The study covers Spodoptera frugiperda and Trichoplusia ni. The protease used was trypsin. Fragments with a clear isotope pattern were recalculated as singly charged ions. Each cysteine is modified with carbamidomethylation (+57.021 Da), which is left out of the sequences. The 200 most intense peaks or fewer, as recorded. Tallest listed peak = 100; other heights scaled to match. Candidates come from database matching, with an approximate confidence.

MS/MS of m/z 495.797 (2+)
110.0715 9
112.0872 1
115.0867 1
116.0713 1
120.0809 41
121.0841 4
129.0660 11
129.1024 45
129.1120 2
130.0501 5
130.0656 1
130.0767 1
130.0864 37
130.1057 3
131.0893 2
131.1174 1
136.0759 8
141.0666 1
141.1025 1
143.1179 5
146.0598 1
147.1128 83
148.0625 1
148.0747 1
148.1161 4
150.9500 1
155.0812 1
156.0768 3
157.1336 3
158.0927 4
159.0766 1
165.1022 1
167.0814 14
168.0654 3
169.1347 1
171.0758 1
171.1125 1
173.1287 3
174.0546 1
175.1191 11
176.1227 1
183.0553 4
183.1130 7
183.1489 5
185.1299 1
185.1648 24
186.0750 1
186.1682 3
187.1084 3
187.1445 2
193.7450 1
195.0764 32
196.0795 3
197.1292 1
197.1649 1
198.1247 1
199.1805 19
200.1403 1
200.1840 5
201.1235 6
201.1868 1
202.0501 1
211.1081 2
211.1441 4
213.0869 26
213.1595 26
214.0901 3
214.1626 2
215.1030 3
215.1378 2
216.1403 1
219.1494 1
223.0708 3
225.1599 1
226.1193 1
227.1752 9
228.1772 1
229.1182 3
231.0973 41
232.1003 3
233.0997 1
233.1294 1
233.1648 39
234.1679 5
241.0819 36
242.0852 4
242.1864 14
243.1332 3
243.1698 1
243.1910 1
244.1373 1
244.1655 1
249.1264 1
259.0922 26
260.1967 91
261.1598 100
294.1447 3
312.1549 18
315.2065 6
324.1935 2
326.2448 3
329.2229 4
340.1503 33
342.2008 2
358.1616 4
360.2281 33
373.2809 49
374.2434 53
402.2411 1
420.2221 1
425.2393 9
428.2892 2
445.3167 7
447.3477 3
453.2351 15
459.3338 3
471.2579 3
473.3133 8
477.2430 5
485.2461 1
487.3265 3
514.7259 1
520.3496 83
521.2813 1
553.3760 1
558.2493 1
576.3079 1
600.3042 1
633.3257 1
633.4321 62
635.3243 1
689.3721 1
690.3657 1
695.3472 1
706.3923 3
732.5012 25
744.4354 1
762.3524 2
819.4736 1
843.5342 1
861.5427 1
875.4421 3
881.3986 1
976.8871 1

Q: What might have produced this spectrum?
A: EEVLFLLK [confident]

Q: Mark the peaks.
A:
120.08 → imm F
121.08 → imm F 13C
129.10 → y1-H2O
130.09 → y1-NH3
131.09 → y1-NH3 13C
147.11 → y1
148.12 → y1 13C
185.16 → internal VL-CO
186.17 → internal VL-CO 13C
199.18 → internal LL-CO
200.18 → internal LL-CO 13C
201.12 → internal EV-CO
201.19 → internal LL-CO 13C2
211.11 → internal EV-H2O
213.16 → internal VL
214.16 → internal VL 13C
227.18 → internal LL
228.18 → internal LL 13C
229.12 → internal EV
231.10 → a2
232.10 → a2 13C
233.16 → internal LF-CO
234.17 → internal LF-CO 13C
241.08 → b2-H2O
242.09 → b2-H2O 13C
242.19 → y2-H2O
243.17 → y2-NH3
243.19 → y2-H2O 13C
259.09 → b2
260.20 → y2
261.16 → internal LF
324.19 → internal EVL-H2O
340.15 → b3-H2O
342.20 → internal EVL
358.16 → b3
360.23 → internal VLF
373.28 → y3
374.24 → internal LFL
453.24 → b4-H2O
473.31 → internal VLFL
487.33 → internal LFLL
520.35 → y4
600.30 → b5-H2O
633.43 → y5
732.50 → y6
843.53 → y7-H2O
861.54 → y7

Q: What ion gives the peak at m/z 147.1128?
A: At m/z 147.1128: y1, corresponding to the last residue (K), charge 1+.